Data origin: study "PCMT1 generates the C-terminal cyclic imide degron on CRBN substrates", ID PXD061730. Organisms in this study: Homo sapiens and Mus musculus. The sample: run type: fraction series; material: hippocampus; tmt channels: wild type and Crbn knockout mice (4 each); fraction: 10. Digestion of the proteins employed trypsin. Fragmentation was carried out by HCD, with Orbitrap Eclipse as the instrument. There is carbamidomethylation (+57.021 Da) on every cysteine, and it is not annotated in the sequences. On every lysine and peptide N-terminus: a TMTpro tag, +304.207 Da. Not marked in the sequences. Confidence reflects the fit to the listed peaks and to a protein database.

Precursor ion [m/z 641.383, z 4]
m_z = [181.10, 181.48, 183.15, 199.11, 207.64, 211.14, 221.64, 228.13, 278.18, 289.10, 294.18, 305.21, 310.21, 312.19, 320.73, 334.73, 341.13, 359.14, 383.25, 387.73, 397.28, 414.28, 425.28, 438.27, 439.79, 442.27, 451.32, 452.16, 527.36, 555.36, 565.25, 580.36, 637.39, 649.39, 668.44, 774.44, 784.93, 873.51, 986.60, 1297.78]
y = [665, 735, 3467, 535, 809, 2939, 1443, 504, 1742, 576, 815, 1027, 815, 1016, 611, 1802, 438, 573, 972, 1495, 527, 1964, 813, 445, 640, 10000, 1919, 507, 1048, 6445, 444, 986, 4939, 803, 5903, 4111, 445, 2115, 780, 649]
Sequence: HLLPLVQCPTLIVHGEK
Match confidence: 99%
Modifications: only the fixed ones
Formula: C105[13C]14H198N26[15N]4O29S
Bonds covered: 12 of 16
From protein: Serine hydrolase BPHL (Bphl, Q8R164)
Taxon: Mus musculus
Neutral mass: 2561.503 Da
Annotated peaks: 181.10 (internal PT-H2O), 183.15 (internal LP-CO), 199.11 (internal PT), 211.14 (internal LP), 221.64 (b1++), 228.13 (internal VQ), 278.18 (b2++), 289.10 (internal QC), 294.18 (internal PTL-H2O), 305.21 (whole tag), 310.21 (internal PLV), 312.19 (internal PTL), 334.73 (b3++), 341.13 (internal CPT-H2O), 359.14 (internal CPT), 383.25 (b4++), 387.73 (y4++), 414.28 (a1), 425.28 (internal PTLI), 438.27 (internal PLVQ), 439.79 (b5++), 442.27 (b1), 451.32 (y1), 527.36 (a2), 555.36 (b2), 580.36 (y2), 637.39 (y3), 649.39 (y9++), 668.44 (b3), 774.44 (y4), 784.93 (y11-NH3++), 873.51 (y5), 986.60 (y6), 1297.78 (y9)